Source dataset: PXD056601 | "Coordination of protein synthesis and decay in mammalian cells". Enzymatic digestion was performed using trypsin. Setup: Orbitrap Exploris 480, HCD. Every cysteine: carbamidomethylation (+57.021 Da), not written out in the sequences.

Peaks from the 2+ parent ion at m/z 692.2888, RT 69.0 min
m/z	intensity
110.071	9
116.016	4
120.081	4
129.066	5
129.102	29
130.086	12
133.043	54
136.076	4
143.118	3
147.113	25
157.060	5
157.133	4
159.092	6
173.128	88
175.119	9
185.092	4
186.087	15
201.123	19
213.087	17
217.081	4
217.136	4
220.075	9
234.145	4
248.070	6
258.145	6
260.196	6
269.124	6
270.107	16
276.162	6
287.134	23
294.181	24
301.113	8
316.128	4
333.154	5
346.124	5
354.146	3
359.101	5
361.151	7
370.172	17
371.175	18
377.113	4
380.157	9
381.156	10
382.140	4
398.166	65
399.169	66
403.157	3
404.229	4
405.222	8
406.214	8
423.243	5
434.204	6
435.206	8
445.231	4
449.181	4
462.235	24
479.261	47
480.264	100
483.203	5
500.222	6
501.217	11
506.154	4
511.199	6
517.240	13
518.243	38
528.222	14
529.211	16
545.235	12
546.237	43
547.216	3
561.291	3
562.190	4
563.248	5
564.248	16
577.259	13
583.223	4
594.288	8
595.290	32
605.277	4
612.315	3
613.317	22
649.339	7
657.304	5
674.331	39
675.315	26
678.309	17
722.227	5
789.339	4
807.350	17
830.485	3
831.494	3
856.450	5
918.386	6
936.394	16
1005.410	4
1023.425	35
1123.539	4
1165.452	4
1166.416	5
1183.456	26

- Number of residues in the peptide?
  11 residues.

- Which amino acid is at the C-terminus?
  Lysine [K].

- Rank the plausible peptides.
  SLCSEETDWEK
Est. probability: 99%
Other candidates: none found

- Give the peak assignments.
  129.102 y1-H2O, 130.086 y1-NH3, 133.043 C(cam) immonium, 147.113 y1, 159.092 W immonium, 173.128 a2, 201.123 b2, 258.145 y2-H2O, 346.124 int. SEE, 359.101 int. CSE-H2O, 361.151 b3, 377.113 int. CSE, 462.235 y3, 506.154 int. CSEE, 577.259 y4, 583.223 y9-H2O^2, 678.309 y5, 789.339 y6-H2O, 807.350 y6, 918.386 y7-H2O, 936.394 y7, 1005.410 y8-H2O, 1023.425 y8, 1165.452 y9-H2O, 1183.456 y9

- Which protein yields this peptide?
  Putative gag-pol protein (gag-pol, A0A346I7J8), residues 104 to 114.